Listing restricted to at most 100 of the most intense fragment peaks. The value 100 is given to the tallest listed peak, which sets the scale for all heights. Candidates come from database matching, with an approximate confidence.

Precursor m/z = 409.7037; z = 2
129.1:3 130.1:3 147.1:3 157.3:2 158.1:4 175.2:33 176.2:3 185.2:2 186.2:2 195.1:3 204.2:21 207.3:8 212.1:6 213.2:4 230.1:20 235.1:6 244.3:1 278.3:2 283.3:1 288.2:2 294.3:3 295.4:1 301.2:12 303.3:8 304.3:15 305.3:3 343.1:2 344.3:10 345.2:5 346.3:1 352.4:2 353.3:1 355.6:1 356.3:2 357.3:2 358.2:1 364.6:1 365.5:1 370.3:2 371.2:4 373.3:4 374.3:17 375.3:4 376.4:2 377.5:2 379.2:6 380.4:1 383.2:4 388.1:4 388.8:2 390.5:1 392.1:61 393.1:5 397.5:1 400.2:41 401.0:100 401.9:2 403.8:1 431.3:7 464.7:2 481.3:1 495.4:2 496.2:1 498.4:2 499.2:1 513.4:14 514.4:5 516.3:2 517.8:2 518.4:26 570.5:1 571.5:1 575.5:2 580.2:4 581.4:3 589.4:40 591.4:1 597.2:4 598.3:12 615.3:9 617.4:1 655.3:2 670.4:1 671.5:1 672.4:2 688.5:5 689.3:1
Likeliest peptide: DNASQVGK, probability 99%
Modified residues: none
Molecular formula: C32H55N11O14
Precursor mass error: -0.2 ppm
Explained intensity: 45%
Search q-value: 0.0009
Observed mass: 817.393 Da
Residues the ladder does not order: D1-N2
Marked peaks:
| m/z | ion |
|---|---|
| 147.1 | y1 |
| 204.2 | y2 |
| 303.3 | y3 |
| 431.3 | y4 |
| 518.4 | y5 |
| 589.4 | y6 |
| 230.1 | b2 |
| 301.2 | b3 |
| 516.3 | b5 |
| 615.3 | b6 |
| 672.4 | b7 |
| 129.1 | y1-H2O |
| 212.1 | b2-H2O |
| 371.2 | b4-NH3 |
| 597.2 | b6-H2O |
| 598.3 | b6-NH3 |
| 401.0 | precursor-H2O++ |

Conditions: Source organism: Magallana gigas. Conditions of this sample: material: gill mitochondria. Protease used: trypsin. MS/MS fragmentation: CID. Low-resolution MS/MS; allow 0.5 m/z on fragment masses.